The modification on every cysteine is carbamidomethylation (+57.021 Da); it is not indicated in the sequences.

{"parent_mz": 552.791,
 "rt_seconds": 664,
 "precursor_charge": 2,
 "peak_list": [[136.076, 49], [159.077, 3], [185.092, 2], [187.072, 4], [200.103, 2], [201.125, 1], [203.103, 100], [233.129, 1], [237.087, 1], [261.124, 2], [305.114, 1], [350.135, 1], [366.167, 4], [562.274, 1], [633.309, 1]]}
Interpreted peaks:
  200.103 b2
Suggested sequence: AQVGTM[Oxidation]PIGSK (0.60)
Observed mass: 1103.567 Da

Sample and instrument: Peptides were produced with trypsin as the protease. Data were collected with HCD fragmentation on Orbitrap Exploris 240.